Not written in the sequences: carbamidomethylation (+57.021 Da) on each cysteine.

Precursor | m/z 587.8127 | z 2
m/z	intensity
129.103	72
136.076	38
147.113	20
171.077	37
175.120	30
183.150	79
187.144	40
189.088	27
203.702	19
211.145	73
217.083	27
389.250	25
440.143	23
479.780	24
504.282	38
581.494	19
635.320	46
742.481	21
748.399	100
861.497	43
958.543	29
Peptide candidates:
* TDPLIMN(deam)TIR	98%
Mods: deamidation on N7
Elemental formula: C50H87N13O17S
Matched intensity: 65%
Residues whose order the peaks leave open: T1-D2, T8-I9
Interpreted peaks: y1+ at 175.120 | int. PL-CO at 183.150 | a2+ at 189.088 | int. PL at 211.145 | b2+ at 217.083 | y3+ at 389.250 | y8++ at 479.780 | y4+ at 504.282 | y5+ at 635.320 | y6+ at 748.399 | y7+ at 861.497 | y8+ at 958.543

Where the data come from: Conditions of this sample: organism: Plasmodium falciparum; strain: NF54; extract: streptavidin pull-down of biotinylated proteins; method: nanoLC-MS/MS Orbitrap Exploris 480 DDA positive mode. For digestion, trypsin was used. Note that fragmentation was by HCD.